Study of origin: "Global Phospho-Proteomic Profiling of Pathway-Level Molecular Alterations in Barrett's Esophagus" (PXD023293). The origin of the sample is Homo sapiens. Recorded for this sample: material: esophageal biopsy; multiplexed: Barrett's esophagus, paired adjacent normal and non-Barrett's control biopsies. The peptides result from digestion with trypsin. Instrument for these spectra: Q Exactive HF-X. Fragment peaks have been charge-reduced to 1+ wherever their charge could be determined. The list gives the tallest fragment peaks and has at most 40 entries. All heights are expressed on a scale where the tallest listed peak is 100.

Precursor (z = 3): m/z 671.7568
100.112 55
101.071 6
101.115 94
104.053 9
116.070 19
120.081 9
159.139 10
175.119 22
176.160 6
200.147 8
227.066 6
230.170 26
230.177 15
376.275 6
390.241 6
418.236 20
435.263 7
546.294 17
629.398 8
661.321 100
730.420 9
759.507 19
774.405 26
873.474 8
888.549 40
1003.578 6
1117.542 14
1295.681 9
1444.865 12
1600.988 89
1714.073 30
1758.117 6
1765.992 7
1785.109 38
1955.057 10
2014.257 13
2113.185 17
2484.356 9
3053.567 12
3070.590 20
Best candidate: [TMT6plex]-ALDK[TMT6plex]K[TMT6plex]LEDIALP
Chance of being right: 90%
Mods: a TMT 6/10/11-plex tag on the N-terminus, a TMT 6/10/11-plex tag on K4 and a TMT 6/10/11-plex tag on K5; Formula: C84[13C]12H164N17[15N]3O25; Theoretical neutral mass: 2012.2490 Da; Precursor mass error: -0.2 ppm; Explained intensity: 24%; Backbone bonds with an ion: 4 of 11; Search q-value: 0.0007; Organism: Homo sapiens; Observed mass: 2012.249 Da
Fragment ions:
116.070  y1
230.170  cleaved tag
1600.988  b8
1714.073  b9
1785.109  b10